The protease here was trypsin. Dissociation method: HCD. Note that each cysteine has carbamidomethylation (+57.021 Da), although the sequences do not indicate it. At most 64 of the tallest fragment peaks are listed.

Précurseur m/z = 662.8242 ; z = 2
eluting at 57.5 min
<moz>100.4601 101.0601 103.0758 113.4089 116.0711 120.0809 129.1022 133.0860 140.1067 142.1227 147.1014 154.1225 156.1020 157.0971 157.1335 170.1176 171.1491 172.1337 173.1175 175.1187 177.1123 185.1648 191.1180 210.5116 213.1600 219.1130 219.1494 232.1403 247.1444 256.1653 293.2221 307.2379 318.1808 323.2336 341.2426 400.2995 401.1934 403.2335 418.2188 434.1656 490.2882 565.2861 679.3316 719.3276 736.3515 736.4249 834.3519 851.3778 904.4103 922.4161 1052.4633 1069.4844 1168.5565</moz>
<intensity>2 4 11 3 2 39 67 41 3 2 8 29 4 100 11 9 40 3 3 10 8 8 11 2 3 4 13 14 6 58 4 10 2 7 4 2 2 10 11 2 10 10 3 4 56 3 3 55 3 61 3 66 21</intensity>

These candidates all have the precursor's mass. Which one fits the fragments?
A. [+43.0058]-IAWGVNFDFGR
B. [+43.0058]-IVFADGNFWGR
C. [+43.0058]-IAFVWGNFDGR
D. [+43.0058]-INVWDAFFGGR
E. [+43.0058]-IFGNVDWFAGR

The answer is B. Count the b and y ions that match: 4 for A, 13 for B, 5 for C, 4 for D and 4 for E.

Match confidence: 0.85
Annotation:
  157.0971 b1+
  129.1022 a1+
  1069.4844 y9+
  922.4161 y8+
  256.1653 b2+
  736.3515 y6+
  851.3778 y7+
  120.0809 immonium F
  1168.5565 y10+
  232.1403 y2+
  219.1494 VF-CO internal
  191.1180 FA-CO internal
  418.2188 y3+
  565.2861 y4+
  175.1187 y1+
  403.2335 b3+
  247.1444 VF internal
  219.1130 FA internal
  719.3276 y6-NH3+
  679.3316 y5+
  834.3519 y7-NH3+
  1052.4633 y9-NH3+
  904.4103 y8-H2O+
  401.1934 y3-NH3+
  434.1656 DGNF internal
  318.1808 VFA internal